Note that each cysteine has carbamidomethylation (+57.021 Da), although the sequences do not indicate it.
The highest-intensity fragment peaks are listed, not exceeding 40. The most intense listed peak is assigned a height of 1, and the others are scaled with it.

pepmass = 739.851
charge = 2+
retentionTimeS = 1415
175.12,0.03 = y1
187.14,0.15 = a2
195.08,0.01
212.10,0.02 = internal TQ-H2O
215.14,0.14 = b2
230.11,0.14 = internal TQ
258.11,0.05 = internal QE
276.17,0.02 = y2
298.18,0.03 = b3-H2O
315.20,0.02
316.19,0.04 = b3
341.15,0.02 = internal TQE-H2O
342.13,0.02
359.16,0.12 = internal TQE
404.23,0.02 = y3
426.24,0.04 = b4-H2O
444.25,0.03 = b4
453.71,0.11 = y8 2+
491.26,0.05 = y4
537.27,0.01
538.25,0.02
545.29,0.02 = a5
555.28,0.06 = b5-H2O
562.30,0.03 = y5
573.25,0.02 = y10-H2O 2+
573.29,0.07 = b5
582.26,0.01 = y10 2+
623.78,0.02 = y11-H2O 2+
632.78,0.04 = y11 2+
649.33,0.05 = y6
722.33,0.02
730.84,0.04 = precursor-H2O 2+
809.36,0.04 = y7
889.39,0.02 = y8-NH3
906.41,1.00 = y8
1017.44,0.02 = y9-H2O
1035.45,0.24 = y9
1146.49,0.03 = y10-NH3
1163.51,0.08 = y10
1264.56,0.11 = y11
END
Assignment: TLTQEPCSASQTR
Estimated confidence: 99%
Matched intensity: 96%
Bond coverage: 11 of 12
Measured neutral mass: 1477.687 Da
Residues the ladder does not order: T1-L2

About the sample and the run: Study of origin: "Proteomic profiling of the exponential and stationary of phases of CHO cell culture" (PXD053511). Organism of origin: Cricetulus griseus. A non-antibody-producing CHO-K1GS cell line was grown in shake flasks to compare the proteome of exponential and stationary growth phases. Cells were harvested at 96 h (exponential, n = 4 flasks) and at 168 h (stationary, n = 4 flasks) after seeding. The sample: strain: CHO-K1GS (non-antibody producing); material: cell pellet; medium: CD FortiCHO with 4 mM L-glutamine; treatment: cycloheximide before harvest; dose: 100 µg/ml for 5 min; time: 96 h (exponential phase). The digesting enzyme was trypsin. Precursors were fragmented using HCD; instrument: Orbitrap Eclipse.